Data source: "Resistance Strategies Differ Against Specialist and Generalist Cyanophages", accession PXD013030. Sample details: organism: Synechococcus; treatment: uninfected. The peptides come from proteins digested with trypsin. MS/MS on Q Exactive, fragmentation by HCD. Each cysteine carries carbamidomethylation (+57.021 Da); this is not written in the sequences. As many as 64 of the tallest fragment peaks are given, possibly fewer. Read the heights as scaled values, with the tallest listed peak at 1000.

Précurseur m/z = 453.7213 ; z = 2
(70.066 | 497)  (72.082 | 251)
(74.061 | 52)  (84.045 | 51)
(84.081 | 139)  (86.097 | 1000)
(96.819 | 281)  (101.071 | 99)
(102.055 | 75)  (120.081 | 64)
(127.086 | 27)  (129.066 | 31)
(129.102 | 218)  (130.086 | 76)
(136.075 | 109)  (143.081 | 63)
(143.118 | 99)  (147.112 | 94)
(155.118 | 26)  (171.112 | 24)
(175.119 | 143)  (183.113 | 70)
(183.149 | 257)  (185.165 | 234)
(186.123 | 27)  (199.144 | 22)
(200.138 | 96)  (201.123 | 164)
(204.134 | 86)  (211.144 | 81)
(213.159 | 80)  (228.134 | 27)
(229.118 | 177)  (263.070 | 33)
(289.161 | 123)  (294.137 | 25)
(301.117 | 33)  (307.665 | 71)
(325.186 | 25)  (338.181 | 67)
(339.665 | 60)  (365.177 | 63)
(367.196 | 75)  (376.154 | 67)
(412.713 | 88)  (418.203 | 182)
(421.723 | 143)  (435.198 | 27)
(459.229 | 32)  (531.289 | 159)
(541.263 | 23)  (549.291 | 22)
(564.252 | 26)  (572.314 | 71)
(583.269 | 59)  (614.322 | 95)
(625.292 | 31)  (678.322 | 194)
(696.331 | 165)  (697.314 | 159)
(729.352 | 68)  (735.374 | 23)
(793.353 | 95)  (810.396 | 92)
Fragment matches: imm. E-H2O (84.05) | imm. L/I (86.10) | imm. E (102.06) | y1 (175.12) | a2 (201.12) | b2 (229.12) | y2 (289.16) | y5-CH4SO^2 (307.67) | y5^2 (339.67) | b3 (376.15) | y3 (418.20) | p-CH4SO^2 (421.72) | y4 (531.29) | y5-CH4SO (614.32) | y5 (678.32) | y6-CH4SO (729.35) | y6 (793.35)
Best match: LDM(ox)IENR [99%]
Chemical formula: C36H63N11O14S
Calculated mass: 905.4277 Da
Precursor error: +0.4 ppm
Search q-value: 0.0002
Neutral mass: 905.428 Da